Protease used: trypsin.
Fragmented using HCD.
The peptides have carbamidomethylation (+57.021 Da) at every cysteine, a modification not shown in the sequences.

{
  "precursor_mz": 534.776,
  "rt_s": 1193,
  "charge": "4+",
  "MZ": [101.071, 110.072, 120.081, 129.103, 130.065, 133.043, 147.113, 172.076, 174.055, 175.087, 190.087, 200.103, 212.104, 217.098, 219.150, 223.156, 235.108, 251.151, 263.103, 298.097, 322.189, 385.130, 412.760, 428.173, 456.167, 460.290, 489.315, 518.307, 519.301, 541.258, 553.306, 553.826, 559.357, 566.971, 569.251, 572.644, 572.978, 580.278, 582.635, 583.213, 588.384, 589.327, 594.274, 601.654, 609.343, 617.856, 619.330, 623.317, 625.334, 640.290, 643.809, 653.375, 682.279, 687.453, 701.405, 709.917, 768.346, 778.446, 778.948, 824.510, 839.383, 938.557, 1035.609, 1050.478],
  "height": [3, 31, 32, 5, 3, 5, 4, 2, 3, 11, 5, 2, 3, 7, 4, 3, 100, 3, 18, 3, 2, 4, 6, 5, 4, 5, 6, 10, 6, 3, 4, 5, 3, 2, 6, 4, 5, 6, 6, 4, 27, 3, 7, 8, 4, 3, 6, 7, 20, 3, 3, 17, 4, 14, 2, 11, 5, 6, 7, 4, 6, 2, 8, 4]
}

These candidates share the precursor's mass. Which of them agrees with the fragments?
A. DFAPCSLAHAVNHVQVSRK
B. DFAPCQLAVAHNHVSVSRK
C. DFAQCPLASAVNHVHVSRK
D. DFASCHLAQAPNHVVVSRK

D = DFASCHLAQAPNHVVVSRK.

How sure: 99%
Identified fragments: 101.071 -> Imm-Q | 110.072 -> Imm-H | 120.081 -> Imm-F | 129.103 -> y1-H2O | 133.043 -> Imm-C(cam) | 147.113 -> y1 | 200.103 -> int(AQ) | 212.104 -> int(PN) | 223.156 -> int(HL-CO) | 235.108 -> a2 | 251.151 -> int(HL) | 263.103 -> b2 | 298.097 -> int(CH) | 322.189 -> int(HLA) | 385.130 -> int(SCH) | 412.760 -> y7^2 | 456.167 -> int(ASCH) | 489.315 -> y4 | 518.307 -> y9^2 | 519.301 -> y14^3 | 553.826 -> y10^2 | 572.644 -> y15^3 | 572.978 -> y15^3 M+1 | 588.384 -> y5 | 601.654 -> y16^3 | 609.343 -> y11-NH3^2 | 617.856 -> y11^2 | 625.334 -> y17^3 | 653.375 -> y12^2 | 687.453 -> y6 | 701.405 -> y13-NH3^2 | 709.917 -> y13^2 | 778.446 -> y14^2 | 778.948 -> y14^2 M+1 | 824.510 -> y7 | 938.557 -> y8 | 1035.609 -> y9